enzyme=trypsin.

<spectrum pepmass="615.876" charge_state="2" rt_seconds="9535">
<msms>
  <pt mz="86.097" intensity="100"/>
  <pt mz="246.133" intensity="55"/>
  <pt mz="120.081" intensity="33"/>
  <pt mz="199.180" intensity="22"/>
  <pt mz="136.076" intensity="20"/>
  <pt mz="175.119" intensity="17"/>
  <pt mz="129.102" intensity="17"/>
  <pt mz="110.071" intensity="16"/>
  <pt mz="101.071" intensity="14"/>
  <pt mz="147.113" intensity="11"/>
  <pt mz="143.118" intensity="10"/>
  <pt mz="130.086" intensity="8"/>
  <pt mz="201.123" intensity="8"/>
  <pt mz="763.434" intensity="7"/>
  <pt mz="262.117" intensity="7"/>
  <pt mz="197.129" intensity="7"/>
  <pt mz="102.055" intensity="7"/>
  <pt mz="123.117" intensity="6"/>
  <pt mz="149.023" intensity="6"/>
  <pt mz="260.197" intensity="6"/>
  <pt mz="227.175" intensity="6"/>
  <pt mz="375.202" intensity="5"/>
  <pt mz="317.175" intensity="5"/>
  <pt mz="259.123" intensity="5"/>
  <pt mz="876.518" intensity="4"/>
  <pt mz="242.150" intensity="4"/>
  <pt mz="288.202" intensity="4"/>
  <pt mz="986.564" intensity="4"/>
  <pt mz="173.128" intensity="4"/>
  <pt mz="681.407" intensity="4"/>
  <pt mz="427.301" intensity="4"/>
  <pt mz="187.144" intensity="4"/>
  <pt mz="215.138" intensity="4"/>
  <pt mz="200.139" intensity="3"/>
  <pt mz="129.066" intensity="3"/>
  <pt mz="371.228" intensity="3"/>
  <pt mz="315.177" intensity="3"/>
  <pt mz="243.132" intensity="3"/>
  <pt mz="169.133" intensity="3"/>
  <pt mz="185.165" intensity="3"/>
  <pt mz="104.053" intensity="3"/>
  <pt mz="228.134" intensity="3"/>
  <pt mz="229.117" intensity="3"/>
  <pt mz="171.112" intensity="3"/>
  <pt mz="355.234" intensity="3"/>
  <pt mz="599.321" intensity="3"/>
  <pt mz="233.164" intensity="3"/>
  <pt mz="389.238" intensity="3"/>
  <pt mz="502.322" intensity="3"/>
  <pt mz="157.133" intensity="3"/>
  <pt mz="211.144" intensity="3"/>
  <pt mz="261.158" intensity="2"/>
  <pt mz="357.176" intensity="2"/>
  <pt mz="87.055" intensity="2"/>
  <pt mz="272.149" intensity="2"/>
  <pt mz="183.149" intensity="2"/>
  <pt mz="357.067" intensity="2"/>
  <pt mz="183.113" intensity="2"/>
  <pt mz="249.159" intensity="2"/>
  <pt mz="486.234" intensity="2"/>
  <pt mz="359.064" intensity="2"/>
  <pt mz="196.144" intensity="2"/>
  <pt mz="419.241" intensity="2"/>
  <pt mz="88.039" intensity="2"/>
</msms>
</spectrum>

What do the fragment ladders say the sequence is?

Precursor record: m/z 615.876 | charge 2+ | neutral mass 1229.737 Da.

Reading from the C-terminal end, the y series starts at water plus a proton (19.018):
y1 147.113: +128.095 = K
y2 260.197: +113.084 = L/I
y3 389.238: +129.041 = E
y4 502.322: +113.084 = L/I
y6 763.434: +261.112 = tentatively F + N, order unknown
y7 876.518: +113.084 = L/I
Mass difference, last y ion to MH+: 354.23 = residues not identified by this step

Series: b; read from: N-terminus; start: a proton (1.007):
b2 227.175: +226.168 = possibly L/I + L/I
b3 355.234: +128.059 = Q

Together the steps give [226.168 Da]QL[261.112 Da]LELK, with each open stretch written as its mass. Each L may be isoleucine.

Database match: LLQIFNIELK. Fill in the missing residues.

LL accounts for the 226.168 gap (calc. 226.168).
FN accounts for the 261.112 gap (calc. 261.111).
Calculated mass 1229.738 Da; observed 1229.737 Da.

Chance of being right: 0.99
Assigned peaks: 86.097 -> imm(L/I), 120.081 -> imm(F), 199.180 -> a2, 129.102 -> y1-H2O, 101.071 -> imm(Q), 147.113 -> y1, 130.086 -> y1-NH3, 763.434 -> y6, 262.117 -> int. FN, 102.055 -> imm(E), 260.197 -> y2, 227.175 -> b2, 375.202 -> int. IFN, 876.518 -> y7, 242.150 -> int. LQ, 986.564 -> y8-H2O, 215.138 -> int. IE-CO, 200.139 -> int. NI-CO, 371.228 -> y3-H2O, 243.132 -> int. IE, 228.134 -> int. NI, 355.234 -> b3, 233.164 -> int. IF-CO, 389.238 -> y3, 502.322 -> y4, 261.158 -> int. IF, 357.176 -> int. NIE, 87.055 -> imm(N)